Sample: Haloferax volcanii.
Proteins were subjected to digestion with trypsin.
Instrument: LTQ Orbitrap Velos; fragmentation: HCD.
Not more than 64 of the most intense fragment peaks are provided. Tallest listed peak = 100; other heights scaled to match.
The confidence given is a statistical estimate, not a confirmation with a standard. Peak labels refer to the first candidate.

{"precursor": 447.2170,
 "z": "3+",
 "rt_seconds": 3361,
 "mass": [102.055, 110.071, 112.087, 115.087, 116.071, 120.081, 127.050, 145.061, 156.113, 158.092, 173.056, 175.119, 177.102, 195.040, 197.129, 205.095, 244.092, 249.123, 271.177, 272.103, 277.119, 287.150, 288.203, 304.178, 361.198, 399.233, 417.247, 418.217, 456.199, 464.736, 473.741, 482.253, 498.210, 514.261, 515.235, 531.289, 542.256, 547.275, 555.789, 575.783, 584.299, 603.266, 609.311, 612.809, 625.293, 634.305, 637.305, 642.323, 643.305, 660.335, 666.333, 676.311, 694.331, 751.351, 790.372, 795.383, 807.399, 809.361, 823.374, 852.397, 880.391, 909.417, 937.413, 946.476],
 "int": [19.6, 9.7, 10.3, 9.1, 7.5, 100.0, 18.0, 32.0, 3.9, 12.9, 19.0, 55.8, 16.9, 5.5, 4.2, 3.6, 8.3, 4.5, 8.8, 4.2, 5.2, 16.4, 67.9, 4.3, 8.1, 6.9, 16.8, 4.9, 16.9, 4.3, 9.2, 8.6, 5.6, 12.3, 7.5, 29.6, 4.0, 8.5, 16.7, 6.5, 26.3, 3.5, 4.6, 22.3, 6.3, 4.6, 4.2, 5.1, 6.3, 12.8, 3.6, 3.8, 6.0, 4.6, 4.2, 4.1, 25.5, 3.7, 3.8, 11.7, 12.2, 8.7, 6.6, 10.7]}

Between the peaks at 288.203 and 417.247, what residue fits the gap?
The gap comes to 129.044. The residue that fits is glutamate (E), residue mass 129.043.

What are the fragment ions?
| m/z | ion |
|---|---|
| 175.119 | y_1 |
| 288.203 | y_2 |
| 417.247 | y_3 |
| 531.289 | y_4 |
| 660.335 | y_5 |
| 807.399 | y_6 |
| 482.253 | y_7^2 |
| 555.789 | y_8^2 |
| 584.299 | y_9^2 |
| 612.809 | y_10^2 |
| 173.056 | b_2 |
| 809.361 | b_7 |
| 158.092 | y_1-NH3 |
| 271.177 | y_2-NH3 |
| 399.233 | y_3-H2O |
| 514.261 | y_4-NH3 |
| 642.323 | y_5-H2O |
| 643.305 | y_5-NH3 |
| 790.372 | y_6-NH3 |
| 946.476 | y_7-NH3 |
| 473.741 | y_7-NH3^2 |
| 547.275 | y_8-NH3^2 |
| 575.783 | y_9-NH3^2 |
| 515.235 | b_5-H2O |
| 145.061 | a_2 |
| 177.102 | int(GF-CO) |
| 205.095 | int(GF) |
| 244.092 | int(EN) |
| 249.123 | int(FE-CO) |
| 277.119 | int(FE) |
| 304.178 | int(FR) |
| 361.198 | int(GFR) |
| 418.217 | int(GGFR) |
| 102.055 | Imm-E |
| 112.087 | Imm-R-NH3 |
| 120.081 | Imm-F |

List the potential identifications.
DGGFRFENEIR [99%]

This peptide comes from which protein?
Translation initiation factor eIF-2B (FQA18_04565, A0A6C0UW22), residues 232 to 242; it is shared, with other genes numbering 1.

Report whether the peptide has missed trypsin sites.
Uncut after R5; total 1.

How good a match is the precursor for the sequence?
The expected m/z is 447.2178, making the error -1.9 ppm.

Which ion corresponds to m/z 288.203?
The signal at m/z 288.203 corresponds to y_2, namely the last 2 residues (IR), charge 1+.